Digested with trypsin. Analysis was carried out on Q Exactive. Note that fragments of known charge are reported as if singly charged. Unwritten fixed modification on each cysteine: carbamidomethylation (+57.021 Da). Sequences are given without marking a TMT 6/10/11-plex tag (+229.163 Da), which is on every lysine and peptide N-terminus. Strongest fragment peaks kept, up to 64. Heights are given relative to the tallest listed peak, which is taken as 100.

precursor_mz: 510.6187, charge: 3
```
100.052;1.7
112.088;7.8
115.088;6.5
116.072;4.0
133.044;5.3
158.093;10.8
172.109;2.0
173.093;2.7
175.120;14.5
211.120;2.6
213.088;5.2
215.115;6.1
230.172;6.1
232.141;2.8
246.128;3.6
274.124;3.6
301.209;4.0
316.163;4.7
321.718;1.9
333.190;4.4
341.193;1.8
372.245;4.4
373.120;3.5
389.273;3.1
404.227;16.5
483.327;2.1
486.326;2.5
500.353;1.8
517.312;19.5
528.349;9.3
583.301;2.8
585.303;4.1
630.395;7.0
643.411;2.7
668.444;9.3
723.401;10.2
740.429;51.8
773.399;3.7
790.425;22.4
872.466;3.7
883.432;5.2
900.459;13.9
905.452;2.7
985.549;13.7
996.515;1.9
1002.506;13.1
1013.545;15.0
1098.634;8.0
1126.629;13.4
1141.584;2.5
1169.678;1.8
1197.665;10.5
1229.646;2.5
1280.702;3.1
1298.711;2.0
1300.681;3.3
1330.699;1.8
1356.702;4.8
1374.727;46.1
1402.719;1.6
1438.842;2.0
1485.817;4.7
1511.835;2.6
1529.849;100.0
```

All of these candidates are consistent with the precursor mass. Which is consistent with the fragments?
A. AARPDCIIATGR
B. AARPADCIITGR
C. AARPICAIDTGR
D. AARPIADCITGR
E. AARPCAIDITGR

Answer: A, AARPDCIIATGR.

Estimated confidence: 99%
Marked peaks: 112.09 = imm(R-NH3), 133.04 = imm(C(cam)), 158.09 = y(1)-NH3, 173.09 = int(AT), 175.12 = y(1), 213.09 = int(PD), 215.12 = y(2)-NH3, 230.17 = intact tag, 232.14 = y(2), 246.13 = int(CI-CO), 274.12 = int(CI), 301.21 = b(1), 316.16 = y(3)-NH3, 333.19 = y(3), 372.25 = b(2), 373.12 = int(PDC), 404.23 = y(4), 500.35 = a(3), 517.31 = y(5), 528.35 = b(3), 630.40 = y(6), 723.40 = b(5)-NH3, 740.43 = b(5), 773.40 = y(7)-NH3, 790.43 = y(7), 872.47 = a(6), 883.43 = b(6)-NH3, 900.46 = b(6), 905.45 = y(8), 985.55 = a(7), 996.52 = b(7)-NH3, 1002.51 = y(9), 1013.55 = b(7), 1098.63 = a(8), 1126.63 = b(8), 1141.58 = y(10)-NH3, 1169.68 = a(9), 1197.67 = b(9), 1229.65 = y(11), 1280.70 = b(10)-H2O, 1298.71 = b(10), 1529.85 = precursor